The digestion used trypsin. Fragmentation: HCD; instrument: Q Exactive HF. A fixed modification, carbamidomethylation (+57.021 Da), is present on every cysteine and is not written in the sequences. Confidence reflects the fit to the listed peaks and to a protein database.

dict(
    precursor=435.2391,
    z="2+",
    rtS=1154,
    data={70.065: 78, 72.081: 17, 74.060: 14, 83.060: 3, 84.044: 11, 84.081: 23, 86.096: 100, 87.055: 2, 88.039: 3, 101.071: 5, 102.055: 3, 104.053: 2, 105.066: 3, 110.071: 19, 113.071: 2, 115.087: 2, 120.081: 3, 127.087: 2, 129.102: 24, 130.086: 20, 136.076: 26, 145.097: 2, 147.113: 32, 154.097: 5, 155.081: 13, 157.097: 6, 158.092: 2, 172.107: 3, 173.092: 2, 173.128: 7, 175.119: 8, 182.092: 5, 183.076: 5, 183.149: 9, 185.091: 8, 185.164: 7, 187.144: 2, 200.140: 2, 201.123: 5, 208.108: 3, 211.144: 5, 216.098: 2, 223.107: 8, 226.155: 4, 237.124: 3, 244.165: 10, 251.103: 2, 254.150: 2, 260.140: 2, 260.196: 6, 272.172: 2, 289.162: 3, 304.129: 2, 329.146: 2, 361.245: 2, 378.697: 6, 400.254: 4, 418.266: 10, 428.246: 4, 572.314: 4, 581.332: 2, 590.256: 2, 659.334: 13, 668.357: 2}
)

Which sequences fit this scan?
LPSGSPSPK
ID confidence: confident

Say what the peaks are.
70.065 imm. P; 84.081 imm. K-NH3; 86.096 imm. L/I; 129.102 y1-H2O; 130.086 y1-NH3; 147.113 y1; 157.097 int(PS-CO); 183.149 a2; 185.091 int(PS); 211.144 b2; 226.155 y2-H2O; 244.165 y2; 329.146 int(PSGS); 378.697 y8++; 428.246 y4; 659.334 y7

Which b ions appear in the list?
b2.